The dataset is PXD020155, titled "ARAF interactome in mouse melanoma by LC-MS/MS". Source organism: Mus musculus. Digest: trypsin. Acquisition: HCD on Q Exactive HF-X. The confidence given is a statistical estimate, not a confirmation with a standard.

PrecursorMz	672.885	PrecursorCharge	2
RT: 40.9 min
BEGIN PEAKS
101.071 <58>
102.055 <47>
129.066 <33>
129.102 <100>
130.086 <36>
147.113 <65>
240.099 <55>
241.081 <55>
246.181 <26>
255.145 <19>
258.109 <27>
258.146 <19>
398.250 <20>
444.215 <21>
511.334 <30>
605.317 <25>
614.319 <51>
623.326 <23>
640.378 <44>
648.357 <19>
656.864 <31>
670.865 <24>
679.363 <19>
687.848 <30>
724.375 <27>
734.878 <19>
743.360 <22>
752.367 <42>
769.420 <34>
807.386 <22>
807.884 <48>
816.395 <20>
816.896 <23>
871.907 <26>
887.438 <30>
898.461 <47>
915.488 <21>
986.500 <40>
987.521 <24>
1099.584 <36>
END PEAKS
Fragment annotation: 147.113 is y1; 246.181 is y2; 724.375 is b7; 887.438 is b8; 444.215 is b8^2; 986.500 is b9; 1099.584 is b10; 129.102 is y1-H2O; 130.086 is y1-NH3; 101.071 is Imm-Q
Ranking: {"VRAQPGDYVLVK": 0.90}
Chemical formula: C61H101N17O17
Theoretical neutral mass: 1343.7561 Da
Matched intensity: 32%
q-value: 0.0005
Species: Mus musculus
Precursor neutral mass: 1343.755 Da
Order not shown by the fragments: V1-D7